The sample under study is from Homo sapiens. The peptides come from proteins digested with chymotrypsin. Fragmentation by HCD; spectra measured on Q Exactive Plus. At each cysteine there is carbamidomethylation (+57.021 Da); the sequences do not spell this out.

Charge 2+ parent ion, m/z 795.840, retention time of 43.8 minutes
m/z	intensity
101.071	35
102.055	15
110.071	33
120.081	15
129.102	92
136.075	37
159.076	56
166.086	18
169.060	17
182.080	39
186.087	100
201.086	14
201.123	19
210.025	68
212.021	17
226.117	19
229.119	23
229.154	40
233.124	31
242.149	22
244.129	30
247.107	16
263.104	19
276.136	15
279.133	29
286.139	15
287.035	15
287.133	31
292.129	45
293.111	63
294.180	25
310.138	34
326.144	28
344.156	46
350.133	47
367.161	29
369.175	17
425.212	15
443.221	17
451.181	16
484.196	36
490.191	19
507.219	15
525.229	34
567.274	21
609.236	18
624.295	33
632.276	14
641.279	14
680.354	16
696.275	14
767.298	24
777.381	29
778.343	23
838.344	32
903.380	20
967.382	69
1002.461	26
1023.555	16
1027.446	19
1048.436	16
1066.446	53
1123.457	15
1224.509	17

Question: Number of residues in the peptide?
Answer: Peptide length = 15 residues.

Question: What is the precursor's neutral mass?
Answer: The neutral mass is 1589.665 Da, from (m/z − 1.00728) × 2.

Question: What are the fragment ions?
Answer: Imm-Q = 101.071; Imm-E = 102.055; Imm-Y = 136.075; y1 = 182.080; b2 = 276.136; int. EVG = 286.139; int. TGQ = 287.133; y2-18 = 292.129; y2-17 = 293.111; y2 = 310.138; int. GTGQ = 344.156; y3-17 = 350.133; y3 = 367.161; y4-17 = 451.181; b9^2 = 484.196; y5-18 = 507.219; y5 = 525.229; b5 = 609.236; y6 = 624.295; b13-18^2 = 632.276; b13^2 = 641.279; b6 = 696.275; b7 = 767.298; b8 = 838.344; b9-64 = 903.380; b9 = 967.382; b10-18 = 1048.436; b10 = 1066.446; b11 = 1123.457; b12 = 1224.509

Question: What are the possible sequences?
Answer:
- M(+15.99)KDSMSAAEVGTGQY (prob. 90%)
- MKDSM(+15.99)SAAEVGTGQY (prob. 10%)
Positional isomers that this scan does not fully resolve.

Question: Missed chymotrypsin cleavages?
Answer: Missed cleavages: none.

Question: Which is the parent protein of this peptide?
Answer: Isoform 2 of Band 4.1-like protein 3 (EPB41L3, Q9Y2J2-2), residues 457 to 471; it is shared, with other genes numbering 1.

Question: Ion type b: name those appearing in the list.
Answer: b2, b5, b6, b7, b8, b9, b10, b11, b12 and b13.

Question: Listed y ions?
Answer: y1, y2, y3, y5 and y6.